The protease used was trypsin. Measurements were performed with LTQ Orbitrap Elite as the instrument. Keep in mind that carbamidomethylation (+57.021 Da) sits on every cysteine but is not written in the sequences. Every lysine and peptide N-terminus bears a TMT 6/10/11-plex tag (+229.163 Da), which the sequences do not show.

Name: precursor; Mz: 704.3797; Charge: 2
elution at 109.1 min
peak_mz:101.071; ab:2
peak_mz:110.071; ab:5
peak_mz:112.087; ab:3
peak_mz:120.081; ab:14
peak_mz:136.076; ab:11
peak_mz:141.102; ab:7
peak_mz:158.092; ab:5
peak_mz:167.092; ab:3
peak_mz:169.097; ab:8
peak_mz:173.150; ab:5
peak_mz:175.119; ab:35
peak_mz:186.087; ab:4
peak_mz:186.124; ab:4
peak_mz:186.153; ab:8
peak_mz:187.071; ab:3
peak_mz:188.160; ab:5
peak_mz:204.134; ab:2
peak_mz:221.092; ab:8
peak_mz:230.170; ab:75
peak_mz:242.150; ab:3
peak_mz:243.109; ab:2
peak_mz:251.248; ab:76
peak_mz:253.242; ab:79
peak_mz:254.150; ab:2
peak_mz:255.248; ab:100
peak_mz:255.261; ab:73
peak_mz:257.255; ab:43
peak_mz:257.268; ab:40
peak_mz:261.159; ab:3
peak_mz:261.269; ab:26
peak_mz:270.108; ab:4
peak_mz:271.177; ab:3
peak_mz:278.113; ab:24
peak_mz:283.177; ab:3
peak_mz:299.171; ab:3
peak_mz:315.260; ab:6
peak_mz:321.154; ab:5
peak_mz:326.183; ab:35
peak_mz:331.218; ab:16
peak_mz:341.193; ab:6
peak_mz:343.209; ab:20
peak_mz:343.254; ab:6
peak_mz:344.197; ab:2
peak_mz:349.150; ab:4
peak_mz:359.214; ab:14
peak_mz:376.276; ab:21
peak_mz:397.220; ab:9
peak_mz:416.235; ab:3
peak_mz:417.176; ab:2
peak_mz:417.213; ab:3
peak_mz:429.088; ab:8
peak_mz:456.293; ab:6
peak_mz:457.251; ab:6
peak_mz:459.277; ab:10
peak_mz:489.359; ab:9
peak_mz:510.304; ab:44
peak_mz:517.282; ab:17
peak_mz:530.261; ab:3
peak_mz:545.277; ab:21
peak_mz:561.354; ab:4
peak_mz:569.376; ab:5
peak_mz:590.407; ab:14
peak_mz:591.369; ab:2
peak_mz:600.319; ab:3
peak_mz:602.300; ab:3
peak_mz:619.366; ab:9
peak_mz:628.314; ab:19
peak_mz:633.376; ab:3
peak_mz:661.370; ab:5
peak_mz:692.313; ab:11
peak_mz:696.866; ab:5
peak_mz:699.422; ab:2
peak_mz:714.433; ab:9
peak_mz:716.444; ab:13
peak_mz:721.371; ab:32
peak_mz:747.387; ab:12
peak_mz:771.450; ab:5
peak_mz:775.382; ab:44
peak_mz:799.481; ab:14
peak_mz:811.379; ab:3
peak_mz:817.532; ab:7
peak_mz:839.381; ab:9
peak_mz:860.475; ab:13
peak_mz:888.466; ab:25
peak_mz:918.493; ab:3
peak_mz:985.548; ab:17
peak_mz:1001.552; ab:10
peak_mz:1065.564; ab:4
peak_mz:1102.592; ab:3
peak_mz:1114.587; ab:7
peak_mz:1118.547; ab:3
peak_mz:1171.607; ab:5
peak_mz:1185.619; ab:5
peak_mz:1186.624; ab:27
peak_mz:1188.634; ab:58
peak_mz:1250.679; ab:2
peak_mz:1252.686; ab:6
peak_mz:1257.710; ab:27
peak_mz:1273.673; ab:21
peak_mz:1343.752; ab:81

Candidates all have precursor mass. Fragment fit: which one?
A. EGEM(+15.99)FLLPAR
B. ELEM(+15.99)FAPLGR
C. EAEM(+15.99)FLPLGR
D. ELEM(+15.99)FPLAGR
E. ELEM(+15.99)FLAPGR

(A)

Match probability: 0.99
Labelled peaks: y1 at 175.119, y3 at 343.209, y4 at 456.293, y5 at 569.376, y6 at 716.444, b1 at 359.214, b2 at 416.235, b3 at 545.277, b4 at 692.313, b5 at 839.381, y1-NH3 at 158.092, y3-NH3 at 326.183, y6-NH3 at 699.422, y7-CH4SO at 799.481, y9-CH4SO at 985.548, b4-CH4SO at 628.314, b5-CH4SO at 775.382, b6-CH4SO at 888.466, b7-CH4SO at 1001.552, a1 at 331.218, a3 at 517.282, imm(R-NH3) at 112.087, imm(F) at 120.081, intact tag at 230.170